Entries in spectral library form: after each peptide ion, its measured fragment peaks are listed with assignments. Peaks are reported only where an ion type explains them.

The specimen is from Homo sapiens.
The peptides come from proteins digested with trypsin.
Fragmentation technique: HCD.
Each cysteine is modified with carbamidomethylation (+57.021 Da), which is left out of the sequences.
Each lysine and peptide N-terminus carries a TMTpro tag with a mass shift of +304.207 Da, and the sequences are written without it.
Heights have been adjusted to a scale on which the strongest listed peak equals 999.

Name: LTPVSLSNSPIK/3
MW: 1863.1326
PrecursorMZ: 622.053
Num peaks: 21
173.13 150 internal-SL-CO
201.12 110 internal-SL
202.08 157 internal-SN
266.15 190 internal-PVS-H2O
284.16 68 internal-PVS
305.22 143 intact tag
331.23 213 y3²⁺
390.31 71 a1
418.30 334 b1
451.32 999 y1
501.34 189 b2-H2O
519.35 988 b2
564.41 360 y2
661.46 815 y3
687.47 135 a4
715.47 467 b4
748.49 156 y4
784.49 457 b5-H2O
802.50 436 b5
915.59 74 b6
1002.62 82 b7
Probability correct: 0.99

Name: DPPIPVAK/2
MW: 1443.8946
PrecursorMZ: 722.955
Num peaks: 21
195.11 39 internal-PP
197.13 23 internal-PV
305.21 78 intact tag
308.20 111 internal-PPI
359.74 37 y4²⁺
405.25 30 internal-PPIP
420.24 999 b1
451.32 139 y1
504.32 53 internal-PPIPV
513.34 152 y7²⁺
517.29 79 b2
522.36 221 y2
575.35 42 internal-PPIPVA
614.35 35 b3
621.43 39 y3
699.44 90 a4
718.48 864 y4
727.43 147 b4
831.56 44 y5
928.61 66 y6
1025.67 524 y7
Probability correct: 0.99

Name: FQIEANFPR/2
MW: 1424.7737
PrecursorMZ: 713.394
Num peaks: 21
112.09 142 imm. R-NH3
120.08 515 imm. F
175.12 314 y1
255.15 874 y2-NH3
272.17 597 y2
305.22 257 intact tag
402.21 191 y3-NH3
419.24 201 y3
424.29 226 a1
452.29 395 b1
516.26 191 y4-NH3
533.28 157 y4
580.34 661 b2
604.32 999 y5
693.43 420 b3
733.36 289 y6
822.47 478 b4
846.45 232 y7
893.51 284 b5
974.50 386 y8
1007.55 445 b6
Probability correct: 0.99

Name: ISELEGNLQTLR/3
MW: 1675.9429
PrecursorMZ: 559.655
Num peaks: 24
175.12 240 y1
215.14 67 internal-TL
243.13 53 internal-EL
288.20 71 y2
305.21 61 intact tag
389.25 179 y3
390.31 98 a1
418.30 403 b1
487.32 143 b2-H2O
500.28 82 y4-NH3
505.33 236 b2
517.31 285 y4
606.38 160 a3
616.36 115 b3-H2O
630.39 140 y5
634.37 999 b3
744.44 89 y6
747.46 308 b4
784.43 92 y7-NH3
801.45 487 y7
876.49 64 b5
912.48 61 y8-H2O
913.48 183 y8-NH3
930.50 214 y8
Probability correct: 0.99